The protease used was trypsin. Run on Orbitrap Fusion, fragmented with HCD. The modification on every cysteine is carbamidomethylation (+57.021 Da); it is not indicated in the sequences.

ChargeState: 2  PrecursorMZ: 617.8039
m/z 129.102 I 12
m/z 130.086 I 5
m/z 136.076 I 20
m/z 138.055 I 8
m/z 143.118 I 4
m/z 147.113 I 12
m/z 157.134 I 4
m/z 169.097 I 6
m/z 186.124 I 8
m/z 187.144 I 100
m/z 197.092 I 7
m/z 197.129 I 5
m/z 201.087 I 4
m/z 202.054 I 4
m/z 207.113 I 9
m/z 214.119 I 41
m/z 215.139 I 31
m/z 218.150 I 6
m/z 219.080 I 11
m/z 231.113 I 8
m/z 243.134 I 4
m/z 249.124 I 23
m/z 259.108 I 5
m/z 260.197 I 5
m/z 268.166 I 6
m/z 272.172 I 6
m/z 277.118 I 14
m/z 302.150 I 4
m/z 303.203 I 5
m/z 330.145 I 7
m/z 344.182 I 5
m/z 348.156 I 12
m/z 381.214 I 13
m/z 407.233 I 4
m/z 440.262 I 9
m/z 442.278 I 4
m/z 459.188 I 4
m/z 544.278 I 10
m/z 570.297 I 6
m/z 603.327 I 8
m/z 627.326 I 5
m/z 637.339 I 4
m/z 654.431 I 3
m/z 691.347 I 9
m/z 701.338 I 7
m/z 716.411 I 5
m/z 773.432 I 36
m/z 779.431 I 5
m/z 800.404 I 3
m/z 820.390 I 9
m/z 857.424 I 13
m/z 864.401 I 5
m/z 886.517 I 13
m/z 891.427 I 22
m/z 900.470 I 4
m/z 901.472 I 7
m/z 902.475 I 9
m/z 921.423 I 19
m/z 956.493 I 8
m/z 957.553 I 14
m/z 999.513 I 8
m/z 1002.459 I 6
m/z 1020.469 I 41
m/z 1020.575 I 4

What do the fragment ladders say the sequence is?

Precursor m/z 617.8039, charge 2+, neutral mass 1233.593 Da.

y ladder as read from the C-terminus, with water plus a proton (19.018) as the base:
y1 147.113: +128.095 = K
y2 218.150: +71.037 = A
y3 381.214: +163.064 = Y
y4 544.278: +163.064 = Y
y5 691.347: +147.069 = F
y6 820.390: +129.043 = E
y7 891.427: +71.037 = A
y8 1020.469: +129.042 = E
Remaining mass between the last y ion and MH+: 214.13 = a gap that could be L/I + T

b ions in order from the N-terminus, measured from a proton (1.007):
b2 215.139: +214.132 = a gap that could be L/I + T
b3 344.182: +129.043 = E

These singly charged ions give only part of the sequence: (214.132 Da)EAEFYYAK.

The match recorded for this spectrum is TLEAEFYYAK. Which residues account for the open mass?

TL accounts for the 214.132 gap (calc. 214.132).
Its calculated mass is 1233.592 Da, and the precursor gives 1233.593.

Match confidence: 99%
Peak annotations:
147.113	y1
218.150	y2
381.214	y3
544.278	y4
691.347	y5
820.390	y6
891.427	y7
1020.469	y8
215.139	b2
344.182	b3
129.102	y1-H2O
130.086	y1-NH3
1002.459	y8-H2O
197.129	b2-H2O
187.144	a2
201.087	int EA
243.134	int LE
249.124	int EF-CO
259.108	int EF-H2O
277.118	int EF
330.145	int AEF-H2O
348.156	int AEF
136.076	imm Y